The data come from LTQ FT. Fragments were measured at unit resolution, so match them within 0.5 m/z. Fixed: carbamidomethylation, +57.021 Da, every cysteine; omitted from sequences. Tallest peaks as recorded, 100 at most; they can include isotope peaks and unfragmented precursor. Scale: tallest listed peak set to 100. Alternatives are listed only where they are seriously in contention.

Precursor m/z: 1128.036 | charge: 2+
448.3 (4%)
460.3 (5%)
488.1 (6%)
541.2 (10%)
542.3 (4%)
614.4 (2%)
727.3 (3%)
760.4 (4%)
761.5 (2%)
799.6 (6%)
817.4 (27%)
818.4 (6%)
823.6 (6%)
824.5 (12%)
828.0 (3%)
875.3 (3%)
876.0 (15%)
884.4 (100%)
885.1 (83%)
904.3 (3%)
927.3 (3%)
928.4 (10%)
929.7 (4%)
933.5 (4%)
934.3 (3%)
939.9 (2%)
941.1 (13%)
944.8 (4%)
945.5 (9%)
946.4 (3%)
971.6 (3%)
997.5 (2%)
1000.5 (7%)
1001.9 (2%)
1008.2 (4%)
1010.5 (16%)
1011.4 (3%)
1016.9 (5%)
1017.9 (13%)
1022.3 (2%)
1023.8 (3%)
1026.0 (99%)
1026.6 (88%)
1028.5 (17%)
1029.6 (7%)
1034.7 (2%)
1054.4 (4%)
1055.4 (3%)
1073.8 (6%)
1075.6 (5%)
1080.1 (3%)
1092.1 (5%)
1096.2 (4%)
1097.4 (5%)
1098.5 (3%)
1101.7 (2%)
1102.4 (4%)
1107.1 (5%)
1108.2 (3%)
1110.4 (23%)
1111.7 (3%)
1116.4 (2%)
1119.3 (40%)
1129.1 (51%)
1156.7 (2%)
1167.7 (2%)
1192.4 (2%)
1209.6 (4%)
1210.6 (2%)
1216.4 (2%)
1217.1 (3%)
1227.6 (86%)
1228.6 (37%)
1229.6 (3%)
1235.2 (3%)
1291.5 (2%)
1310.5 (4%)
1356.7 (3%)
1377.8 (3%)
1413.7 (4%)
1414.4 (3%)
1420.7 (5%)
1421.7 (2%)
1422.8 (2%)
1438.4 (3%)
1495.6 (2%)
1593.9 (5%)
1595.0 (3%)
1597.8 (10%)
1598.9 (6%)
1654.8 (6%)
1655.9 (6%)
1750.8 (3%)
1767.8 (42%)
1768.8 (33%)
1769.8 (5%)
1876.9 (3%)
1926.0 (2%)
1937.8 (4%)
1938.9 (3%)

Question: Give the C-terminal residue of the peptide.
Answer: Arginine, i.e. R.

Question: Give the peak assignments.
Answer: 448.3 -> y4 | 460.3 -> a5 | 614.4 -> y13^2 | 727.3 -> a8 | 760.4 -> y8 | 761.5 -> y8 isotope | 817.4 -> y9 | 818.4 -> y9 isotope | 824.5 -> b9-18 | 828.0 -> y18^2 | 884.4 -> y19^2 | 928.4 -> y10-17 | 941.1 -> y20^2 | 945.5 -> y10 | 946.4 -> y10 isotope | 1000.5 -> a11 | 1010.5 -> b11-18 | 1011.4 -> b11-18 isotope | 1026.0 -> y22^2 | 1028.5 -> b11 | 1029.6 -> b11 isotope | 1119.3 -> prec-18^2 | 1209.6 -> y13-18 | 1227.6 -> y13 | 1228.6 -> y13 isotope | 1356.7 -> y14 | 1413.7 -> y15 | 1420.7 -> b15-18 | 1597.8 -> y17 | 1598.9 -> y17 isotope | 1654.8 -> y18 | 1655.9 -> y18 isotope | 1750.8 -> y19-17 | 1767.8 -> y19 | 1768.8 -> y19 isotope | 1876.9 -> b21-18

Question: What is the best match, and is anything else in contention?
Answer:
1. GFP(+15.99)GLP(+15.99)GPSGEPGKQGPSGASGER: very high

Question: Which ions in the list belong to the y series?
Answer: y4, y8, y9, y10, y13, y14, y15, y17, y18, y19, y20 and y22.

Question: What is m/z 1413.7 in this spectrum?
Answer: Ion y15 is the peak at m/z 1413.7: the last 15 residues (GEPGKQGPSGASGER), charge 1+.

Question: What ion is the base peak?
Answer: m/z 884.4 is labelled y19^2, which refers to the last 19 residues (PGPSGEPGKQGPSGASGER), charge 2+.